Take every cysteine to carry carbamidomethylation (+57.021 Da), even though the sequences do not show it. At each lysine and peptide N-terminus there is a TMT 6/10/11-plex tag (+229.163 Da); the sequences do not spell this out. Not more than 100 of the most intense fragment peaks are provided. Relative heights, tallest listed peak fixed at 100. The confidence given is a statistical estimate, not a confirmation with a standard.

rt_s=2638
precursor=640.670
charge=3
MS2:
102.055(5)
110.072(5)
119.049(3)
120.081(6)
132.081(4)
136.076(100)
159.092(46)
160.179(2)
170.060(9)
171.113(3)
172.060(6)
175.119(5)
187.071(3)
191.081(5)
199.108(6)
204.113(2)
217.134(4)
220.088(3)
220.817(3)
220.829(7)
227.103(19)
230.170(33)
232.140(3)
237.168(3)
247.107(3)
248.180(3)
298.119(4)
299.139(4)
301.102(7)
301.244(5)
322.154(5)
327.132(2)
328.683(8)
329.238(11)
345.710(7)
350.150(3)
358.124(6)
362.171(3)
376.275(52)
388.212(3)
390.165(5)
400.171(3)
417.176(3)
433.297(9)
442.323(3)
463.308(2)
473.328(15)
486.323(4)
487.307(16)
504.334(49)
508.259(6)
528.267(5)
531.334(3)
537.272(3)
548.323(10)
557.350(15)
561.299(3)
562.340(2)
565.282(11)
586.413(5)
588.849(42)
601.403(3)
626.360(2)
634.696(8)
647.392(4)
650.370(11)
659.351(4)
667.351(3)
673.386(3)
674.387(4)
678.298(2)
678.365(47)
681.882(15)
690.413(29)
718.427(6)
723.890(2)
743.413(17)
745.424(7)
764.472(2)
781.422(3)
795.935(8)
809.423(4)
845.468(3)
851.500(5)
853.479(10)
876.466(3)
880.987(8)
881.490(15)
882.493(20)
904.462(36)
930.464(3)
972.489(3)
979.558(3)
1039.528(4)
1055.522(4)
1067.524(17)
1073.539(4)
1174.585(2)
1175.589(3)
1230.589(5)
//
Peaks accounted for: E immonium = 102.055, Y immonium = 136.076, W immonium = 159.092, GL internal = 171.113, PE-CO internal = 199.108, PE internal = 227.103, intact tag = 230.170, YY-CO internal = 299.139, YW-CO internal = 322.154, YY internal = 327.132, y3²⁺ = 345.710, YW internal = 350.150, y1 = 376.275, PEY internal = 390.165, y2-H2O = 486.323, y2-NH3 = 487.307, y2 = 504.334, b2 = 508.259, b3 = 565.282, a4 = 650.370, y3-NH3 = 673.386, b4 = 678.365, y3 = 690.413, y4 = 853.479, a6 = 876.466, b6 = 904.462, a7 = 1039.528, b7 = 1067.524, b8 = 1230.589
Peptide call: YDGLPEYYWQK, 99%
Modified residues: only the fixed ones | Formula: C87[13C]8H132N16[15N]2O24 | Calculated monoisotopic mass: 1918.9871 Da | Matched intensity: 56% | Cleavages seen: 8 of 10 | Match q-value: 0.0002 | Organism: Oceanidesulfovibrio marinus | Measured neutral mass: 1918.988 Da

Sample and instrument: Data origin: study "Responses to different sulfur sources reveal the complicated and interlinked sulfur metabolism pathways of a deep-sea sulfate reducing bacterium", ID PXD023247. The sample derives from Oceanidesulfovibrio marinus. Cells lysed by sonication in 8 M urea; reduced, alkylated, trypsin digested; TMT labelled, pooled; high-pH reverse-phase fractionation; nanoLC-MS/MS on Q Exactive Plus, NSI positive mode, data-dependent acquisition. Digested with trypsin. Fragmentation by HCD; spectra measured on Q Exactive Plus.